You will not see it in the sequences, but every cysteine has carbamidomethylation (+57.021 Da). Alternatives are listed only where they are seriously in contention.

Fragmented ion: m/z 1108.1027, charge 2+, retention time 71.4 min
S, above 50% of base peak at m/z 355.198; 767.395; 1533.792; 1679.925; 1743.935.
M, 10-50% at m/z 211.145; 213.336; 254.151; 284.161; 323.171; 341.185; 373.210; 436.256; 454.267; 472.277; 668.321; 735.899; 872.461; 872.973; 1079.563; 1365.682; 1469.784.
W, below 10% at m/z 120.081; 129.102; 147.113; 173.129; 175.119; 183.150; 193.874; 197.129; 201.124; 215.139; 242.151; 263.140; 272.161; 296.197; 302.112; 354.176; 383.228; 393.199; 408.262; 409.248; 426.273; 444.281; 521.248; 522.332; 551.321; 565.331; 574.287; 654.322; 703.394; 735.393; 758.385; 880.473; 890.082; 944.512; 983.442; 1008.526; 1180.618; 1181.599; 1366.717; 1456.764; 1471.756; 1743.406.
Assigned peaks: 175.119 y1 | 393.199 y3 | 521.248 y4 | 668.321 y5 | 767.395 y6 | 880.473 y7 | 1008.526 y8 | 1079.563 y9 | 1180.618 y10 | 1365.682 y12 | 1533.792 y14 | 1743.935 y16 | 872.461 y16++ | 272.161 b3 | 373.210 b4 | 472.277 b5 | 703.394 y6-CH4SO | 1469.784 y14-CH4SO | 758.385 y14-H2O++ | 1679.925 y16-CH4SO | 254.151 b3-H2O | 355.198 b4-H2O | 454.267 b5-H2O | 551.321 b6-H2O | 444.281 a5 | 173.129 SI-CO internal | 183.150 PI-CO internal | 197.129 VP internal | 201.124 SI internal | 211.145 PI internal | 215.139 IT internal | 242.151 QI internal | 354.176 PAGQ internal | 436.256 PIPAG internal | 120.081 imm. F
Possible identities:
* ASITVPIPAGQTAQIVFQAM[+15.9949]R: 99%
Modified residues: oxidation on M20 | Error: +3.5 ppm | Matched intensity: 76% | Bond coverage: 14 of 20 | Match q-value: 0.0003 | From protein: Zonadhesin, like isoform X1 (zanl, A0AC58FX22) | Protein's organism: Danio rerio | Measured neutral mass: 2214.191 Da

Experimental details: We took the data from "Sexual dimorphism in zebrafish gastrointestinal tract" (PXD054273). organism=Danio rerio. The sample: material: gastrointestinal tract. The digest was prepared with trypsin. Acquisition details: instrument Q Exactive HF, fragmentation HCD.